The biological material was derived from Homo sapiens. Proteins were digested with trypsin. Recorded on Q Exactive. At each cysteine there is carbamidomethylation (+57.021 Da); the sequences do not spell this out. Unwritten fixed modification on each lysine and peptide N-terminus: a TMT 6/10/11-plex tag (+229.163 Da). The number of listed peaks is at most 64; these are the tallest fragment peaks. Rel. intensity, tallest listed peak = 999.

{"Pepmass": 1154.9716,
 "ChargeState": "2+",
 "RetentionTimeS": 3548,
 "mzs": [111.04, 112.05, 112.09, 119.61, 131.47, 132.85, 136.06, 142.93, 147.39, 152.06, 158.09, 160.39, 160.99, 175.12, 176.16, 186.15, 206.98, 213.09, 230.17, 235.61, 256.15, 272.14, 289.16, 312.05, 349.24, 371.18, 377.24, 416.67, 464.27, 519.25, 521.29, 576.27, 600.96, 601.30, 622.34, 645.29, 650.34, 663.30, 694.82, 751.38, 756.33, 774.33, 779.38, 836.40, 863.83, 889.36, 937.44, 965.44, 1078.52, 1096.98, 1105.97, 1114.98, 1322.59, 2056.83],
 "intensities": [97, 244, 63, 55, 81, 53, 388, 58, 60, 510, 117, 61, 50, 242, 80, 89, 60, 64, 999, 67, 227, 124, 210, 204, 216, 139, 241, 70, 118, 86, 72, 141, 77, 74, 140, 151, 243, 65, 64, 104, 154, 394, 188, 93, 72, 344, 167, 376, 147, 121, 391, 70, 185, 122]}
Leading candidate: FSGEEGEIEDDES(ph)GTENR
Match probability: 99%
Not ruled out: none in contention
Chemical formula: C87[13C]4H139N23[15N]O44P; Monoisotopic mass: 2307.9219 Da; Share of listed intensity explained: 62%; Protein match: Thyroid hormone receptor-associated protein 3 (THRAP3, Q9Y2W1); Residues: 927-944; Taxon: Homo sapiens; Order not fixed by the main ion series: E9-D10, D11-S13, T15-E16
Ion assignments: 112.09 Imm-R-NH3; 158.09 y1-NH3; 175.12 y1; 230.17 intact tag; 272.14 y2-NH3; 289.16 y2; 349.24 a1; 377.24 b1; 464.27 b2; 519.25 y4; 521.29 b3; 576.27 y5; 622.34 a4; 645.29 y6-H3PO4; 650.34 b4; 751.38 a5; 774.33 y7-H3PO4; 779.38 b5; 836.40 b6; 889.36 y8-H3PO4; 937.44 a7; 965.44 b7; 1078.52 b8; 1105.97 precursor-H3PO4 2+; 1322.59 b10